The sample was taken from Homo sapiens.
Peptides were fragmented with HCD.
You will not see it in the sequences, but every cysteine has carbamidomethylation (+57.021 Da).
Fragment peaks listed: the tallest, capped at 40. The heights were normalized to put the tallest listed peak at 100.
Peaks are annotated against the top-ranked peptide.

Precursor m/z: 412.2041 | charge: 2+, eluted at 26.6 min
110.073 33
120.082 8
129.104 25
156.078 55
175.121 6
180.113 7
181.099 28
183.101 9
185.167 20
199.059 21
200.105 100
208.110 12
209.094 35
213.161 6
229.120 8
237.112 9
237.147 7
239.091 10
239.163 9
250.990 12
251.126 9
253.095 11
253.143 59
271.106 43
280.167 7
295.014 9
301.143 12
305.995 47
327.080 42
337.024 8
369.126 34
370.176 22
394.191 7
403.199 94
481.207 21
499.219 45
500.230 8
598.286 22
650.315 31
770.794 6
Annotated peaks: [(156.08, "y1"), (271.11, "y2"), (370.18, "y3"), (499.22, "y4"), (598.29, "y5"), (253.10, "y2-H2O"), (481.21, "y4-H2O"), (208.11, "b2-H2O"), (209.09, "b2-NH3"), (650.32, "b6-H2O"), (403.20, "parent-H2O 2+"), (229.12, "VE internal"), (110.07, "imm H")]
Proposed peptide: QPVEVDH [0.99]
Modifications: none; Molecular formula: C35H54N10O13; Precursor mass error: +7.8 ppm; Backbone bonds with an ion: 5 of 6; Taxon: Homo sapiens; Residues whose order the peaks leave open: Q1-P2